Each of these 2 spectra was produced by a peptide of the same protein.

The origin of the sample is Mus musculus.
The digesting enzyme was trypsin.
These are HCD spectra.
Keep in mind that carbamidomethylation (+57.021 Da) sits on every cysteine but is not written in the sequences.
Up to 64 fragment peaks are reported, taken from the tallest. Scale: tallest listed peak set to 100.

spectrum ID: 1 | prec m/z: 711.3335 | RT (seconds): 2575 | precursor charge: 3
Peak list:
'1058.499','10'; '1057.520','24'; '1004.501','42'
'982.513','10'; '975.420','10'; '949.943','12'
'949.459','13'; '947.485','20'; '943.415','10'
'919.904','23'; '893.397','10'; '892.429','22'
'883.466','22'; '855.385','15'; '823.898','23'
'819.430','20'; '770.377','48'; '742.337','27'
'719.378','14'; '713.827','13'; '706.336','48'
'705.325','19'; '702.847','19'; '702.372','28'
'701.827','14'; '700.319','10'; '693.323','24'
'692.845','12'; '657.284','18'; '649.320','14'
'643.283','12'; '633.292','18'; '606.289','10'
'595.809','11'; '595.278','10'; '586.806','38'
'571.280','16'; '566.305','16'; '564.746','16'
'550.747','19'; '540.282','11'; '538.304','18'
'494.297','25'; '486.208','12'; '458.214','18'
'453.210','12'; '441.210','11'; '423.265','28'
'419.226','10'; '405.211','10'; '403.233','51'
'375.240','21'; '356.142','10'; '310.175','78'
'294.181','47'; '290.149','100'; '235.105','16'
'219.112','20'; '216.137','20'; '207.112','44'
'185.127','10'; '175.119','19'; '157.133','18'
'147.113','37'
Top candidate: SFNHFDKDHGGALGPEEFK
Estimated probability: 99%
Fragment assignments: {"y1": 147.11, "a2": 207.11, "b2": 235.11, "y2": 294.18, "int PEE": 356.14, "y3-H2O": 405.21, "a4": 458.21, "b4": 486.21, "b9^2": 564.75, "y11^2": 571.28, "y5": 649.32, "b12^2": 657.28, "y13^2": 692.85, "parent-H2O^3": 705.33, "y6": 706.34, "b13^2": 713.83, "b14^2": 742.34, "y7": 819.43, "y15^2": 823.90, "b16^2": 855.39, "y16^2": 892.43, "b17^2": 919.90, "y9": 947.49, "y10": 1004.50}

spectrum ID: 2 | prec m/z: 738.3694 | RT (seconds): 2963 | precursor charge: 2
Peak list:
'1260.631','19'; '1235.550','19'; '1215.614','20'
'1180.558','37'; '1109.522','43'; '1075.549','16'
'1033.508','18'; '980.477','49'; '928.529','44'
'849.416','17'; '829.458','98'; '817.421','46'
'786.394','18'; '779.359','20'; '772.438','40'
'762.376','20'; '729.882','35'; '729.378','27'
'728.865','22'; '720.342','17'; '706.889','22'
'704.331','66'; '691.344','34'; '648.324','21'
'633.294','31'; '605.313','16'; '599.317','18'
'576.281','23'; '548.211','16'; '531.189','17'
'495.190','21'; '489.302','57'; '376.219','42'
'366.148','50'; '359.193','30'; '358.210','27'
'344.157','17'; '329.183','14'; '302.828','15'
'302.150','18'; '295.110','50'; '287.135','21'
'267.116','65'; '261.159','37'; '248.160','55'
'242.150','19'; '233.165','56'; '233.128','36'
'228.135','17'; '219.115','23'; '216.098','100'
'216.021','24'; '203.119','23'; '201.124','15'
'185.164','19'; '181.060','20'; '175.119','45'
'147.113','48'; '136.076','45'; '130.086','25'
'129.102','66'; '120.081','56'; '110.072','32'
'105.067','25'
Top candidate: SQANM(ox)VGPWIQTK
Estimated probability: 99%
Fragment assignments: {"y1-H2O": 129.10, "y1-NH3": 130.09, "y1": 147.11, "b2": 216.10, "y2": 248.16, "b3": 287.14, "y3-H2O": 358.21, "y3-NH3": 359.19, "y3": 376.22, "y4": 489.30, "b5-NH3": 531.19, "b5": 548.21, "y6": 772.44, "y7": 829.46, "y8": 928.53, "y9": 1075.55, "y11": 1260.63}

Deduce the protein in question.
Alpha-actinin-4 (Actn4, P57780).

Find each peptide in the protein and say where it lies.
SQANMVGPWIQTK (657-669), SFNHFDKDHGGALGPEEFK (774-792).

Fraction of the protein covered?
A total of 32 of 912 residues (4%).